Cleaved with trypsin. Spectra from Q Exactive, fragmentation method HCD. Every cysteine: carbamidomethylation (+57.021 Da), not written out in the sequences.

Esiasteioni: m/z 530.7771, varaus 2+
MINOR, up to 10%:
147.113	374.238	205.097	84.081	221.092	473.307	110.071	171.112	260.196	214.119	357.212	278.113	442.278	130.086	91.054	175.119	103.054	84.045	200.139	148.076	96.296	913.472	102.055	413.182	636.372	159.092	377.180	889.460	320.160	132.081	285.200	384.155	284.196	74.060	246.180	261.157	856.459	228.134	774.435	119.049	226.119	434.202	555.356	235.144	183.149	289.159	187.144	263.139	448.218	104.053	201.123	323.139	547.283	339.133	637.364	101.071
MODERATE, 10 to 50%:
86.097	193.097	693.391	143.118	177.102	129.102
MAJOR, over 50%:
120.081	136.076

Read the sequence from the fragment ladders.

For precursor m/z 530.7771 and charge 2+: neutral mass 1059.540 Da.

Series: y; read from: C-terminus; start: water plus a proton (19.018):
y1 147.113: +128.095 = K
y2 260.196: +113.083 = L/I
y3 374.238: +114.042 = N
y4 473.307: +99.069 = V
y5 636.372: +163.065 = Y
y6 693.391: +57.019 = G
y7 856.459: +163.068 = Y
y8 913.472: +57.013 = G
The whole peptide (MH+) lies 147.07 above the last y ion, matching F

Match: FGYGYVNLK, calculated mass 1059.539 Da. Caveat: nothing in these steps tells L from I.

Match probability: 99%
Annotation: immonium F (120.081), immonium Y (136.076), immonium L/I (86.097), int GY-CO (193.097), y6 (693.391), a2 (177.102), y1-H2O (129.102), y1 (147.113), y3 (374.238), b2 (205.097), immonium K-NH3 (84.081), int GY (221.092), y4 (473.307), y2 (260.196), int VN (214.119), y3-NH3 (357.212), int GYG (278.113), y1-NH3 (130.086), int NL-CO (200.139), y8 (913.472), y5 (636.372), int YVN (377.180), int GYV (320.160), int YGY (384.155), y7 (856.459), int NL (228.134), int GYVN (434.202), int YV-CO (235.144), int YV (263.139)